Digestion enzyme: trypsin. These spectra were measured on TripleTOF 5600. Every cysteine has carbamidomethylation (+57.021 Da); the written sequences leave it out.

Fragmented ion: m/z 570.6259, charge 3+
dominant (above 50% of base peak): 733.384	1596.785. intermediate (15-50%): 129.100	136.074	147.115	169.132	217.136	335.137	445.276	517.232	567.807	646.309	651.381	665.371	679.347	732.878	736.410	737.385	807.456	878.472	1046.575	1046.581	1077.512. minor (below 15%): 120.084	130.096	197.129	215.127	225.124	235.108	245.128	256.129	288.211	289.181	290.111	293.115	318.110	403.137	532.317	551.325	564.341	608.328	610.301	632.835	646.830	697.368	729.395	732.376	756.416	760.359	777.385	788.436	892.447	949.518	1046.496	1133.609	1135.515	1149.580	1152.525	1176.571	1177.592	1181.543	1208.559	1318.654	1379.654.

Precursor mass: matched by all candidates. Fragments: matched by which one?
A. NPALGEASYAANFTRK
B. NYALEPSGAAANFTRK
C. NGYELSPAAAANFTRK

C fits best. b and y ions with a match: 5 for A, 6 for B and 10 for C.

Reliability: firm, 99%
Assignments: 807.456 is y7, 878.472 is y8, 665.371 is y5, 1046.575 is y10, 147.115 is y1, 136.074 is immonium Y, 736.410 is y6, 335.137 is b3, 949.518 is y9, 1133.609 is y11, 120.084 is immonium F, 551.325 is y4, 256.129 is int(SPA), 318.110 is b3-NH3